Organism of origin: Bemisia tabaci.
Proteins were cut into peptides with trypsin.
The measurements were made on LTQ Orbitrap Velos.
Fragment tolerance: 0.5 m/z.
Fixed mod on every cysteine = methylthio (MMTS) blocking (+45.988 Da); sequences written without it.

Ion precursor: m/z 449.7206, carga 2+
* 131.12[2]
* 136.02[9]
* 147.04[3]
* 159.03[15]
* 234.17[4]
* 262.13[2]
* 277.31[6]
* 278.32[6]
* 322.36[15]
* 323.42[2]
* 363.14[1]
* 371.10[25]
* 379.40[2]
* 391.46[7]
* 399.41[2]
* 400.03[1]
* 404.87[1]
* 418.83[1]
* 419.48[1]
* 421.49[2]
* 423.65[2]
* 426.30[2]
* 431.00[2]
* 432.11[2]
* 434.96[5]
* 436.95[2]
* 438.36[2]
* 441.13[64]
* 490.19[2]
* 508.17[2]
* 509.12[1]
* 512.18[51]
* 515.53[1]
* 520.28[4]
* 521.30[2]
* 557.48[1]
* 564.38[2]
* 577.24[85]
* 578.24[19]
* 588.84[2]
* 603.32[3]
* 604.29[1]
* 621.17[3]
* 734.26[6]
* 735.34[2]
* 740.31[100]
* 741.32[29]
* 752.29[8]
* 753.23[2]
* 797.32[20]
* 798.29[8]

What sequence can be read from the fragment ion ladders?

The 2+ precursor at m/z 449.7206 corresponds to a neutral mass of 897.427 Da.

y series (read from the C-terminus; start 19.018, water plus a proton):
y1 147.04: +128.02 = K/Q
y? 520.28: +373.24 = unidentified residues
y? 577.24: +56.96 = G
y? 740.31: +163.07 = Y
y? 797.32: +57.01 = G
From the last y ion to the intact peptide (MH+): 101.11 = T

b ladder, starting at 1.007 for a proton, read from the N-terminus:
b2 159.03: +158.02 = a gap, perhaps A + S, or G + T
b? 508.17: +349.14 = a gap, perhaps W + Y
b? 621.17: +113.00 = L/I
b? 752.29: +131.12 = M
Gap between the last b ion and the whole peptide (MH+, less water): 128.13 = K/Q

From b 508.17, y 520.28 and the neutral mass: 129.01 = E

Assigned peptide TGYGELMK, theoretical mass 897.427 Da. The steps do not tell L from I or K from Q, so the letters chosen there are not shown by the ladders.

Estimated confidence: 0.99
Marked peaks:
131.12  a2
136.02  imm Y
147.04  y1
159.03  b2
371.10  y6++
441.13  precursor-H2O++
508.17  b5
520.28  y4
521.30  y4 isotope
577.24  y5
578.24  y5 isotope
603.32  b6-H2O
604.29  b6-H2O isotope
621.17  b6
734.26  b7-H2O
735.34  b7-H2O isotope
740.31  y6
741.32  y6 isotope
752.29  b7
753.23  b7 isotope
797.32  y7
798.29  y7 isotope